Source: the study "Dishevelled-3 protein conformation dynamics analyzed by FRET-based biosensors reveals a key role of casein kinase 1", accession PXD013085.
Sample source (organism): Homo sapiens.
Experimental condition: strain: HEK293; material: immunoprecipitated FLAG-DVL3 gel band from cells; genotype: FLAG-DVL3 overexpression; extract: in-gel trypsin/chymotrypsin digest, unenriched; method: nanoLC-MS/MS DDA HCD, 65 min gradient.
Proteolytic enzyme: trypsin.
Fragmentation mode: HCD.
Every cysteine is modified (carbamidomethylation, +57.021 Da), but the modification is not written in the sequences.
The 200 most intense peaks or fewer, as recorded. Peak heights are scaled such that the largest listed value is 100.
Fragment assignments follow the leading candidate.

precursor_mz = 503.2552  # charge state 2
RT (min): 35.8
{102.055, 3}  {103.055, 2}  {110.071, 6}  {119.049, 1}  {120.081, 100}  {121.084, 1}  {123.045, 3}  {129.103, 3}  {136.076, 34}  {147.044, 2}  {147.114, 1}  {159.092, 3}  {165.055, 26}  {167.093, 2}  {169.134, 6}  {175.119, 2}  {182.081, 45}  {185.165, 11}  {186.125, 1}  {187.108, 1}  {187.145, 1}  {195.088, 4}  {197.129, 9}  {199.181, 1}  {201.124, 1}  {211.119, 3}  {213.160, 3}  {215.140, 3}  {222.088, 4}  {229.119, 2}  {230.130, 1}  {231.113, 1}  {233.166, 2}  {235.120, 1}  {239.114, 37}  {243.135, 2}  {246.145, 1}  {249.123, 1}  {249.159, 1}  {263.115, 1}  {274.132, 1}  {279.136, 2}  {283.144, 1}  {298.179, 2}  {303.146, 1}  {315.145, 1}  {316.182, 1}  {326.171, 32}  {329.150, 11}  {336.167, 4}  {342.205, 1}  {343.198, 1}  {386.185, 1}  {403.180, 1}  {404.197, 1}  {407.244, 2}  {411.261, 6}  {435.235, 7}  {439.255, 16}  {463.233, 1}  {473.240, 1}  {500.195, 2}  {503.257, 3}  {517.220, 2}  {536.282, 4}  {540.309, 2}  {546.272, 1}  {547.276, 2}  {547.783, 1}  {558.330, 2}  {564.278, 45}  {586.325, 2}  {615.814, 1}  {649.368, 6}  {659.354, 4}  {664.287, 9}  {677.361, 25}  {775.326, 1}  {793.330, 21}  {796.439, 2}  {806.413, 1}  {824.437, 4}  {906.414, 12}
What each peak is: F immonium (120.081), b5 (564.278), y1 (182.081), b2 (239.114), Y immonium (136.076), internal-PVE (326.171), b6 (677.361), internal-PVEI (439.255), y2 (329.150), internal-PV (197.129), b4 (435.235), H immonium (110.071), a6 (649.368), internal-PV-CO (169.134), b7 (824.437), a5 (536.282), b6-H2O (659.354), b3 (336.167), prec^2 (503.257), internal-EI-CO (215.140), E immonium (102.055), a2 (211.119), a4 (407.244), internal-EI (243.135), a7 (796.439), internal-PVEIF (586.325), internal-VE (229.119), internal-HPVE (463.233), F immonium 13C (121.084), internal-HP (235.120), b5-H2O (546.272), internal-VEI (342.205), b7-H2O (806.413), internal-VE-CO (201.124)
Proposed sequence: THPVEIFY, very high
Molecular formula: C49H68N10O13
Precursor mass error: -0.9 ppm
Intensity explained: 73%
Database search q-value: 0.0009
Protein match: ATP-dependent RNA helicase DHX15 (DHX15, O43143)